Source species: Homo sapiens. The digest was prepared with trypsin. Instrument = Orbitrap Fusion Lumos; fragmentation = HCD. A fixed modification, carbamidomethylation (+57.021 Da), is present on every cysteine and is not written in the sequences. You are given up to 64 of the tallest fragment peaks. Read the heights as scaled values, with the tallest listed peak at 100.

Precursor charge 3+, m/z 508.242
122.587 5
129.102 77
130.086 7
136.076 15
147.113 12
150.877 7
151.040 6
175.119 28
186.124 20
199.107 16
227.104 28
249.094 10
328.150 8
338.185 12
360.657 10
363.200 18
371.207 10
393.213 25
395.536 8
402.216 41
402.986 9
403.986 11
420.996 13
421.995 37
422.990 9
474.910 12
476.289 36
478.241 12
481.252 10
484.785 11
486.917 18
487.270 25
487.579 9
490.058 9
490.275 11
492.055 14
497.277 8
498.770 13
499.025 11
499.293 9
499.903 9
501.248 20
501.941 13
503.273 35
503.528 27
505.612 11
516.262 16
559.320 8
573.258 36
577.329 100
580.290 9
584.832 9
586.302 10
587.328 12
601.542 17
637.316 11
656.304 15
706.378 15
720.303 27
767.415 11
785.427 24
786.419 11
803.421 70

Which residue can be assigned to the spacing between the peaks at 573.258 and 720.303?
Observed 147.045, residue mass 147.035, matched to methionine (M) with oxidation.

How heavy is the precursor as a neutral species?
Result 1521.704 Da; calc: (m/z − 1.00728) × 3.

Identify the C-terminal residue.
R (arginine).

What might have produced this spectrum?
GKNASDM[Oxidation]PETITSR
Estimated confidence: very strong, 99%
Other possibilities: none

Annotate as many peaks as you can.
577.329 y5, 803.421 y7, 402.216 y7^2, 573.258 b6, 476.289 y4, 227.104 internal PE, 175.119 y1, 720.303 b7, 393.213 y7-H2O^2, 785.427 y7-H2O, 186.124 b2, 363.200 y3, 199.107 internal PE-CO, 656.304 b7-CH4SO, 706.378 y6, 360.657 b7^2, 371.207 b4, 559.320 y5-H2O, 328.150 internal PET

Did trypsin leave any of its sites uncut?
1 (after K2).

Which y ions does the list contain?
y1, y3, y4, y5, y6 and y7.

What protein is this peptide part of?
Signal peptide peptidase (HM13, Q8TCT9), residues 60 to 73.